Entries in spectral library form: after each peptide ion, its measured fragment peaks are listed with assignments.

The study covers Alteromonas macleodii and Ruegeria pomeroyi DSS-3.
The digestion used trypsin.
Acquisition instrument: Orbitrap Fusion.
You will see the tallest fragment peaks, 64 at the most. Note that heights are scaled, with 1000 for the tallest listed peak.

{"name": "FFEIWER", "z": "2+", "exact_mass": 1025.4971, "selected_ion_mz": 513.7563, "mz": [732.365,267.148,175.119,572.370,603.324,159.091,879.434,490.239,295.143,342.148,228.134,473.309,685.458,183.113,327.202,416.261,714.354,246.181,158.092,199.180,277.118,217.137,486.781,232.139,456.286,272.172,341.218,187.086,155.081,249.123,473.209,669.399,215.139,331.197,442.276,304.161,787.466,187.071,197.128,201.086,455.230,674.382,427.237,186.087,315.165,440.286,424.185,187.143,204.134,185.128,345.251,455.298,201.123,288.202,157.133,335.205,173.092,159.077,532.270,258.123,272.124,226.118,643.344,332.195], "relInt": [1000,863,616,495,472,373,372,305,260,222,217,194,173,170,163,148,148,147,120,118,116,114,107,106,97,96,96,95,95,91,91,90,88,86,86,86,85,82,82,81,80,76,75,71,71,70,67,67,67,66,66,65,65,65,64,64,64,61,61,60,59,58,58,57], "assignment": ["y5","a2","y1","","y4","immonium W","y6","y3","b2","","","","","","","","y5-H2O","","y1-NH3","","FE internal","","","","","","","","","FE-CO internal","y3-NH3","","","","","y2","","","","","","","","","","","b3","","","","","","","","","","","","","","","","",""]}
Posterior probability: 0.99